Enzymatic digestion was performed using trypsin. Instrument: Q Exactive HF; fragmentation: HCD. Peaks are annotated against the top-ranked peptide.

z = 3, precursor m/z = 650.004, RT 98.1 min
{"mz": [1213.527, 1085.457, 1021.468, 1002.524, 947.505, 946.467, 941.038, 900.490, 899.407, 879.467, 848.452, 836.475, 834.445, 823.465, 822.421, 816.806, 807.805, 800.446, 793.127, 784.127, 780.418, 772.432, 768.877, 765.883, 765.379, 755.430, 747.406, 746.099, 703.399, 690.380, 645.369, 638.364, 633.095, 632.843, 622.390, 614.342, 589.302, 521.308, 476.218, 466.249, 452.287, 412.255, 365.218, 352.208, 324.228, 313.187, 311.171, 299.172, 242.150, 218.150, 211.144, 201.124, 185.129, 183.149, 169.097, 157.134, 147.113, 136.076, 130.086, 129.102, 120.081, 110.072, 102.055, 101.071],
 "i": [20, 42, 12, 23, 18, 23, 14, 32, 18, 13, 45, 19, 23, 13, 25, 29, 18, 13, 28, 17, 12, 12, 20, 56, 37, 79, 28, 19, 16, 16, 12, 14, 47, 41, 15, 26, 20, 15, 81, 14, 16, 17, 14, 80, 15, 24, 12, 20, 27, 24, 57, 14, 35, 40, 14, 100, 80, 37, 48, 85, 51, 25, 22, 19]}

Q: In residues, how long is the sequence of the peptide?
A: A total of 18 residues.

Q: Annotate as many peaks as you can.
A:
- 157.13: a2
- 129.10: y1-H2O
- 476.22: y4
- 147.11: y1
- 130.09: y1-NH3
- 1085.46: y9
- 136.08: imm Y
- 185.13: b2
- 242.15: b3
- 313.19: b4
- 102.06: imm E
- 589.30: y5
- 768.88: y13++
- 299.17: internal IQG
- 1213.53: y10
- 101.07: imm Q
- 899.41: y7
- 412.26: b5
- 452.29: internal PLIQ
- 324.23: internal PLI
- 622.39: b7
- 1021.47: y9-CH4SO

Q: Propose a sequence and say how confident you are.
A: AIGAVPLIQGEYM[+15.9949]IPCEK - 0.99

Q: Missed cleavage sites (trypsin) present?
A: There are none.

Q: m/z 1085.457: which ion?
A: m/z: 1085.457 | Ion: y9 | Description: the last 9 residues (GEYMIPCEK), charge 1+

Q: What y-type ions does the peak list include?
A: y1, y4, y5, y7, y9, y10 and y13.